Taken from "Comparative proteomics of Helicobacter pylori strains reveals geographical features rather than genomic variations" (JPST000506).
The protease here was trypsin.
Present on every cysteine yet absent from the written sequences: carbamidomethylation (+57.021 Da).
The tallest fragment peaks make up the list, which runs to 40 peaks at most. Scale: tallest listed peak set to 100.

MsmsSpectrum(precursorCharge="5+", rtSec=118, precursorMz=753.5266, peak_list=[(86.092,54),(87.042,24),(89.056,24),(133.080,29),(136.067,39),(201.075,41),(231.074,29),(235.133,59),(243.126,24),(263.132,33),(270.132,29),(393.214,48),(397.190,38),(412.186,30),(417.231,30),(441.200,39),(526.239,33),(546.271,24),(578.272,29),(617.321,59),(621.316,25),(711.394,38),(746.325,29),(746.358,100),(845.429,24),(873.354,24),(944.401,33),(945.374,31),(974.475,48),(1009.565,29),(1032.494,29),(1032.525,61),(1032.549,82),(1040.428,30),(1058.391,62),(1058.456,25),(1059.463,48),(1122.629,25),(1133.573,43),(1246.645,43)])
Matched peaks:
417.231: y(3) +IER
546.271: y(4) +E
617.321: y(5) +A
746.358: y(6) +E
845.429: y(7) +V
974.475: y(8) +E
270.132: b(3) +APT
944.401: b(10)
1058.456: b(11) +N
1040.428: b(11)-18
441.200: int. PDLD
526.239: int. PLADE
Matches:
#1 APTAENSASDNPLADEPDLDYANMSAEEVEAEIER (confidence 60%)
#2 something unlisted (confidence 40%)
Observed mass: 3762.597 Da